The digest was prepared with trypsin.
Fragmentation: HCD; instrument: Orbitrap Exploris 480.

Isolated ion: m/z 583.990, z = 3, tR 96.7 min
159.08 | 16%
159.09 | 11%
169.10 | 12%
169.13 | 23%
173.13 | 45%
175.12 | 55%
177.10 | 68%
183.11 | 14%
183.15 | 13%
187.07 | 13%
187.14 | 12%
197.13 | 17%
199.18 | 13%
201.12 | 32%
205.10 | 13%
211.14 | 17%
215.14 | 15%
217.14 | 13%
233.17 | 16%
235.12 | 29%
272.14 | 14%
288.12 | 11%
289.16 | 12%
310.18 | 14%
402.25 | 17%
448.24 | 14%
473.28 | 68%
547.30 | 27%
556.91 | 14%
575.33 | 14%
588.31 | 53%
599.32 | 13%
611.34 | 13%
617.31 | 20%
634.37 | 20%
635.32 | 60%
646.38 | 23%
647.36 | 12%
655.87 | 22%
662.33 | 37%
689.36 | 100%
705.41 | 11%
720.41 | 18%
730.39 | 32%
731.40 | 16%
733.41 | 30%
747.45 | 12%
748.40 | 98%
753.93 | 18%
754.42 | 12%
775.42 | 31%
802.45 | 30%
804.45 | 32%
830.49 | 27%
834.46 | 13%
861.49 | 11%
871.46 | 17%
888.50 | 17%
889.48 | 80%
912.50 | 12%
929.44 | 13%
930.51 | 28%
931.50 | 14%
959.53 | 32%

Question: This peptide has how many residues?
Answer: It has 16 residues.

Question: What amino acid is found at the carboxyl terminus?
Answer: R = arginine.

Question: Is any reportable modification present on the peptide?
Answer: No, nothing to report.

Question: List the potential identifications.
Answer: HPLTGELISLTDAINR (confidence 99%)

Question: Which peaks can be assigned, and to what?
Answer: 175.12: y1, 289.16: y2, 402.25: y3, 473.28: y4, 588.31: y5, 689.36: y6, 802.45: y7, 889.48: y8, 235.12: b2, 635.32: b6, 748.40: b7, 861.49: b8, 731.40: b14²⁺, 272.14: y2-NH3, 871.46: y8-H2O, 617.31: b6-H2O, 730.39: b7-H2O, 930.51: b9-H2O, 720.41: a7, 159.08: int. TG, 173.13: int. IS-CO, 183.11: int. IS-H2O, 183.15: int. PL-CO, 187.07: int. GE, 187.14: int. LT-CO, 197.13: int. LT-H2O, 201.12: int. IS, 211.14: int. PL, 215.14: int. LT, 288.12: int. TGE, 611.34: int. PLTGEL
Likely co-fragmented peptide: VNIHGIITVASASLVEK/3 at m/z 584.34, with 634.37: b6, 733.41: y7, 747.45: b7, 804.45: y8